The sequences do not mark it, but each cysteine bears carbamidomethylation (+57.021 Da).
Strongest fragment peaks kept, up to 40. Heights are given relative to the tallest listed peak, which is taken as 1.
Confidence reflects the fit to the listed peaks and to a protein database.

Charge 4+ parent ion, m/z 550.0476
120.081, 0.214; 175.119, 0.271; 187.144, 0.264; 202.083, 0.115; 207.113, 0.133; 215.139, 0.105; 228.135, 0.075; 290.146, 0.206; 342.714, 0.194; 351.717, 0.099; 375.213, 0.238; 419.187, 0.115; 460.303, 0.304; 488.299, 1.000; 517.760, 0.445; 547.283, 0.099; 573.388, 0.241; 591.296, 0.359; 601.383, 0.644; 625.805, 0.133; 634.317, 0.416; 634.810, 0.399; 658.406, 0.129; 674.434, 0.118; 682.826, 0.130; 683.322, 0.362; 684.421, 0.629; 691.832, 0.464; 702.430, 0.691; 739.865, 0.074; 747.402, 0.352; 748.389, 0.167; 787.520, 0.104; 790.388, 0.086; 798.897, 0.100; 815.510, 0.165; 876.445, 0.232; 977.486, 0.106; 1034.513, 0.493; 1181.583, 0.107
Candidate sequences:
* RAFIITLNSFGTELSKEDR, probability 0.50
* RAFIITINSFGTELSKEDR, probability 0.50
Mass alone cannot separate the I and L versions.
Peak labels (top candidate):
mz,ion
120.081,imm F
175.119,y1
187.144,internal-IT-CO
202.083,internal-NS
215.139,internal-IT
228.135,internal-LN
290.146,y2
342.714,b6-H2O^2
351.717,b6^2
375.213,b3
419.187,y3
460.303,a4
488.299,b4
517.760,y9^2
547.283,y4
573.388,a5
591.296,y10^2
601.383,b5
625.805,y11-H2O^2
634.317,y5
634.810,y11^2
674.434,a6
682.826,y12-H2O^2
683.322,y12-NH3^2
684.421,b6-H2O
691.832,y12^2
702.430,b6
739.865,y13-NH3^2
747.402,y6
787.520,a7
790.388,y14-NH3^2
798.897,y14^2
815.510,b7
876.445,y7
977.486,y8
1034.513,y9
1181.583,y10

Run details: Taxon: Homo sapiens. Protease: trypsin. Fragmentation = HCD.